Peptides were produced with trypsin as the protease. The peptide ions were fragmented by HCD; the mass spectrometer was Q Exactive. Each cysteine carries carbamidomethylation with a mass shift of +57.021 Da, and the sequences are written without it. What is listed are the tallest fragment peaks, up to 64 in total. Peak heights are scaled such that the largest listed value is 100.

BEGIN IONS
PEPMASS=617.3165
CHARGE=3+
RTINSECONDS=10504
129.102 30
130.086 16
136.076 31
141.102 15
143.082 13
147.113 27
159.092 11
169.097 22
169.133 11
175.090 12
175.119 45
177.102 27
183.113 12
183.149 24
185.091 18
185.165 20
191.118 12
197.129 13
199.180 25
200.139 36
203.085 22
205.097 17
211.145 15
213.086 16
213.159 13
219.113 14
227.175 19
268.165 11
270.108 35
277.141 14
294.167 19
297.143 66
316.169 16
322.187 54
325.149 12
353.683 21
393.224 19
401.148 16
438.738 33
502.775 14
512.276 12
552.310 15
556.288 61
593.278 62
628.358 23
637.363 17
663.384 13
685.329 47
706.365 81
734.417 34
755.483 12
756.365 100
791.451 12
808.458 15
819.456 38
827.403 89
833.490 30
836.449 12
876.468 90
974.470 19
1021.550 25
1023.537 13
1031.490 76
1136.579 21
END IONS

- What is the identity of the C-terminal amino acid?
  Arginine (R)

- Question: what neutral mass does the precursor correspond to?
  The value is 1848.928 Da, the product of (m/z − 1.00728) and 3.

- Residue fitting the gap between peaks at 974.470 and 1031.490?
  Peak-to-peak difference 57.020; matches glycine (G), residue mass 57.021.

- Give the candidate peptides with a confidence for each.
  HRPSDLLGFAAEYFAR
Conf.: 0.99

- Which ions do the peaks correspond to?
  y1 +R = 175.119, y3 +FA = 393.224, y4 +Y = 556.288, y5 +E = 685.329, y6 +A = 756.365, y7 +A = 827.403, y8 +F = 974.470, y9 +G = 1031.490, b2 +HR = 294.167, b5 +PSD = 593.278, b5++ = 297.143, b6 +L = 706.365, b6++ = 353.683, b8 +LG = 876.468, b8++ = 438.738, b9 +F = 1023.537, b9++ = 512.276, b2-NH3 = 277.141, internal AA = 143.082, internal GF-CO = 177.102, internal PS = 185.091, internal FA-CO = 191.118, internal LL-CO = 199.180, internal GF = 205.097, internal FA = 219.113, internal LL = 227.175, imm. Y = 136.076